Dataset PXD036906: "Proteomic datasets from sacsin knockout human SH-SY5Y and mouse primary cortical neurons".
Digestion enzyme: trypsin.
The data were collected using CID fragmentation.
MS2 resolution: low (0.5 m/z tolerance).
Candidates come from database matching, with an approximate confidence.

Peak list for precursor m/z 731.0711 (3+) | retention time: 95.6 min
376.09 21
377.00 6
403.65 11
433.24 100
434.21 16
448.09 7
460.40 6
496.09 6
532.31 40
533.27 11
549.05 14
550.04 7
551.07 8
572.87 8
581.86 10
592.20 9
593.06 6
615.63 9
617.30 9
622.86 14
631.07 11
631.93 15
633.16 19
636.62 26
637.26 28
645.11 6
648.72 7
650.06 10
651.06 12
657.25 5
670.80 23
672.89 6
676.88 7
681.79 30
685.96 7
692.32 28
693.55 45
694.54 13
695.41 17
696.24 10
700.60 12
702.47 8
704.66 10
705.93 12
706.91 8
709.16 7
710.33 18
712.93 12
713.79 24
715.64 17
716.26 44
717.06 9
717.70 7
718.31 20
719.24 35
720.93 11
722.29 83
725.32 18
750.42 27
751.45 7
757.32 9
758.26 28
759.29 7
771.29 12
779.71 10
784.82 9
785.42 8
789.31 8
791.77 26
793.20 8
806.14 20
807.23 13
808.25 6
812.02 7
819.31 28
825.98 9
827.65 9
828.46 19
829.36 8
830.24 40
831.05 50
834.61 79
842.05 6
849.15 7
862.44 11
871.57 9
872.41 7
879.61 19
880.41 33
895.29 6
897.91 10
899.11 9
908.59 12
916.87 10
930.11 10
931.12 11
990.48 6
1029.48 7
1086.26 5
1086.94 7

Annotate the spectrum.
376.09 → y1
433.24 → y2
532.31 → y3
692.32 → y4
806.14 → y5
990.48 → y7
581.86 → y9 2+
633.16 → b6
1029.48 → b10
693.55 → b14 2+
750.42 → b15 2+
830.24 → b16 2+
880.41 → b17 2+
908.59 → b18 2+
789.31 → y5-NH3
377.00 → y1 13C
434.21 → y2 13C
533.27 → y3 13C
807.23 → y5 13C

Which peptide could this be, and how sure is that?
VLGFSEPTVVTAALNC(cam)VGK(tmt) (confidence 0.99)